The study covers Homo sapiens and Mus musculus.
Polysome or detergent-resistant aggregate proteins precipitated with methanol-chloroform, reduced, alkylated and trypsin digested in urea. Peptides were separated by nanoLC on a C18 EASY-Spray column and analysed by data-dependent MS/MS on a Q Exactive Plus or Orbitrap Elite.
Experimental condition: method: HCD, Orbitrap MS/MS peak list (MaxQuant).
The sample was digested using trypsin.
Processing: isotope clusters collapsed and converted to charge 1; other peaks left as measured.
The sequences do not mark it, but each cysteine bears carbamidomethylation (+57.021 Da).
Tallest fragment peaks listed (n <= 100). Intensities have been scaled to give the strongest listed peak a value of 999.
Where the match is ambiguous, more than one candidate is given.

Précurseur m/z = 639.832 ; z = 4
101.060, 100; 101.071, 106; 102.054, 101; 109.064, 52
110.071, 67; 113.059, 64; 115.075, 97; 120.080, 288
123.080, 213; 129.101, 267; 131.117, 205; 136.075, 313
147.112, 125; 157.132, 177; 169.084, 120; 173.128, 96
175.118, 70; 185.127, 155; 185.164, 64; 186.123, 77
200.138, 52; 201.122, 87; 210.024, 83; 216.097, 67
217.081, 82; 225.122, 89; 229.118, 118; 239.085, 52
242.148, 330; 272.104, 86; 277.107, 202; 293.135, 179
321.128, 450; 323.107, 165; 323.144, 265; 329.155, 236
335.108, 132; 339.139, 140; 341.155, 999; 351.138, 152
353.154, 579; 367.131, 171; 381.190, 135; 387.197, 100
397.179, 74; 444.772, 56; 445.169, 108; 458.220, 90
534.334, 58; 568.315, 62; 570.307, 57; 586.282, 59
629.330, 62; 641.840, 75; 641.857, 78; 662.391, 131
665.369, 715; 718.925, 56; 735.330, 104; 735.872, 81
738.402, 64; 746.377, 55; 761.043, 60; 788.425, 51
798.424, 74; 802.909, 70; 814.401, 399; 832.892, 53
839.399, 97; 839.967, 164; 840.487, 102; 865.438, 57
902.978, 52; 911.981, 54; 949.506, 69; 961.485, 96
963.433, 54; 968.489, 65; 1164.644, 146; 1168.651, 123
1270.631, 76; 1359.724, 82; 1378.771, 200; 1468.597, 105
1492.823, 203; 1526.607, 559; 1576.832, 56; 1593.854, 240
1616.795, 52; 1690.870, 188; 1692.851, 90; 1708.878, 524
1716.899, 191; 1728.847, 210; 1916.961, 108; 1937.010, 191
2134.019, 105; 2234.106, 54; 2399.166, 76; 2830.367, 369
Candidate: LQDTYNLDTNTISKGNLPGVQHK
ID confidence: confident, 99%
Next best: none close
Backbone bonds with an ion: 13 of 22
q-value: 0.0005
Protein: Prolyl 4-hydroxylase subunit alpha-1 (P4ha1, Q60715)
Observed mass: 2555.299 Da
Residues whose order the peaks leave open: L1-Q2, D3-T4, Y5-N6, T11-I12, S13-K14, N16-L17, G19-H22
Assignments: y6 (665.369), y16 (1708.878), b2 (242.148), immonium Y (136.075), y1-H2O (129.101), y15 (1593.854), y14 (1492.823), y13 (1378.771), y16-H2O (1690.870), y11 (1164.644), y1 (147.112), immonium Q (101.071), b6 (735.330), internal SKGN (387.197), b4 (458.220), b2-NH3 (225.122), y9 (949.506), immonium H (110.071), y14-NH3(2+) (738.402), y5 (568.315), y16(3+) (570.307), y15-NH3 (1576.832), b8 (963.433), b15(2+) (832.892), y17-NH3(2+) (902.978), y15-H2O(2+) (788.425)